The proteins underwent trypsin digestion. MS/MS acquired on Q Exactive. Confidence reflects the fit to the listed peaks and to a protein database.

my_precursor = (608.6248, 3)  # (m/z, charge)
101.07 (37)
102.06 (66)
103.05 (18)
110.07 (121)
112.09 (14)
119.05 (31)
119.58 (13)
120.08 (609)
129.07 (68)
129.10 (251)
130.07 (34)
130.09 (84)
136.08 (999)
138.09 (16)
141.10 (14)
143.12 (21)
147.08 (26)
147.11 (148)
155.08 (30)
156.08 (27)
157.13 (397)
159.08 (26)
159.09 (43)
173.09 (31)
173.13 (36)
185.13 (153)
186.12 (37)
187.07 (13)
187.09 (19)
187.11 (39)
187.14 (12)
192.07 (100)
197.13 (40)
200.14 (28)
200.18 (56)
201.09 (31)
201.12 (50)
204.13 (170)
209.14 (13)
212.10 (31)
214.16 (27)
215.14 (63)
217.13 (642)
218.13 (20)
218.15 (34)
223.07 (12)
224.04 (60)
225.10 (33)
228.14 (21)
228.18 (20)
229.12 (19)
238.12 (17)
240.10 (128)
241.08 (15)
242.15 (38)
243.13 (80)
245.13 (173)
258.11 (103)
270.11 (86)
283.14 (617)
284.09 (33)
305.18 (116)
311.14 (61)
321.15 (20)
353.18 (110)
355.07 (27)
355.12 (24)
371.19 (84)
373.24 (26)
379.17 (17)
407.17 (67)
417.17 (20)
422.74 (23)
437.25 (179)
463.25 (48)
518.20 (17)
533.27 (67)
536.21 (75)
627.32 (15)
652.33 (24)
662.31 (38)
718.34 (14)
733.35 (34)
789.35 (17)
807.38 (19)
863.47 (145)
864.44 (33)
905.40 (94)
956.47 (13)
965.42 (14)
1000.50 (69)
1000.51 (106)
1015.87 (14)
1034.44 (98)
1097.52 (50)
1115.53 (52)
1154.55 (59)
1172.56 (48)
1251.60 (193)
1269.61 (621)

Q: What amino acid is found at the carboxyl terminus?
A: That is lysine (K).

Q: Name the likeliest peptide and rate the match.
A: YFPFPGN(+0.98)HEVTASATGK, probability 95%

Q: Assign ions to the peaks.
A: immonium E at 102.06, immonium H at 110.07, immonium F at 120.08, y1-H2O at 129.10, y1-NH3 at 130.09, immonium Y at 136.08, y1 at 147.11, internal PG at 155.08, internal AS at 159.08, internal TA at 173.09, internal VT-CO at 173.13, y2-H2O at 186.12, y2-NH3 at 187.11, internal VT at 201.12, y2 at 204.13, internal FP-CO at 217.13, internal EV at 229.12, internal FP at 245.13, internal PGN(+0.98) at 270.11, a2 at 283.14, y3 at 305.18, b2 at 311.14, internal PGN(+0.98)H at 407.17, y5 at 463.25, internal PGN(+0.98)HE at 536.21, y10 at 1000.51, y11-H2O at 1097.52, y11 at 1115.53, y12-H2O at 1154.55, y12 at 1172.56, y13-H2O at 1251.60, y13 at 1269.61

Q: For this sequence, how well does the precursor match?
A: The calculated value is m/z 608.6248, and the resulting error is 0.0 ppm.

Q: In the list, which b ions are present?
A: b2.

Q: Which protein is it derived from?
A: Sucrose-6-phosphate hydrolase (sacA, P07819), residues 452 to 468.

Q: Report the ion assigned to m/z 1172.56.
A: The ion y12 gives the peak at m/z 1172.56; it corresponds to the last 12 residues (GNHEVTASATGK), charge 1+.